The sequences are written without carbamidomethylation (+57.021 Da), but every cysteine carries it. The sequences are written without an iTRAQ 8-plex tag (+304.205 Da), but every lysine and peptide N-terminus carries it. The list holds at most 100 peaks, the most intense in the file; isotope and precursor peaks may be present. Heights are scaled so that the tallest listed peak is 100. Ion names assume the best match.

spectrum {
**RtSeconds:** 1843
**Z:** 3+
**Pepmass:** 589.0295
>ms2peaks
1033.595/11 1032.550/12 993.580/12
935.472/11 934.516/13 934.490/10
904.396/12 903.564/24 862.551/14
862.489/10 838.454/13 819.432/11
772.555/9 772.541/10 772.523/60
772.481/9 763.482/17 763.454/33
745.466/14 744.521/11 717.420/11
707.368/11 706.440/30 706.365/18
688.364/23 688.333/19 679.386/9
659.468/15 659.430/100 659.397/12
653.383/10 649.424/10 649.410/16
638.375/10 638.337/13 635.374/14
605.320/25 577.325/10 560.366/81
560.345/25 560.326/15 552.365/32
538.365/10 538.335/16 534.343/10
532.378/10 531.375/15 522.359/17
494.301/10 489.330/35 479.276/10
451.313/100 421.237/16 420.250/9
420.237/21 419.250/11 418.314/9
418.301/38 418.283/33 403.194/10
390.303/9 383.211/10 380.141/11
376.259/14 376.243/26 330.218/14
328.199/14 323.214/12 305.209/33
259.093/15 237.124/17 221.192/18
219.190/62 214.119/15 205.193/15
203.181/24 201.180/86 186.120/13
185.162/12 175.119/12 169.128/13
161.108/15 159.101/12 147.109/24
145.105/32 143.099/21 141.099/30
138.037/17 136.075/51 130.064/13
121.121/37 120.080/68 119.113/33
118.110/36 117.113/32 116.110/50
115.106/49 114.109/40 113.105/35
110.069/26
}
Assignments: 451.313 is y1 +K | 552.365 is y2 +T | 649.424 is y3 +P | 706.440 is y4 +G | 763.454 is y5 +G | 993.580 is y7 +MV | 376.243 is b1 +A | 489.330 is b2 +I | 560.366 is b3 +A | 659.430 is b4 +V | 772.523 is b5 +I | 903.564 is b6 +M | 534.343 is y2-H2O | 745.466 is y5-H2O | 744.521 is a5 | 214.119 is int(VGG) | 305.209 is cleaved tag | 113.105 is tag reporter | 114.109 is tag reporter | 115.106 is tag reporter | 116.110 is tag reporter | 117.113 is tag reporter | 118.110 is tag reporter | 119.113 is tag reporter | 121.121 is tag reporter
Potential peptides:
- AIAVIMVGGPTK (high)
Mods: only the fixed ones; Molecular formula: C66[13C]14H141N19[15N]2O20S; Theoretical neutral mass: 1764.0793 Da; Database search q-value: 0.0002; From protein: Uncharacterized protein (Ahy_A05g022374, A0A445D0L3); Residues: 8-19; Protein's organism: Arachis hypogaea; Observed mass: 1764.067 Da

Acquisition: The sample was prepared from Arachis hypogaea. Sample details: run type: fraction series; material: shell; extract: high-pH reversed-phase peptide fraction; itraq channels: mixed treatment conditions. Digested with trypsin. MS/MS acquired on TripleTOF 5600.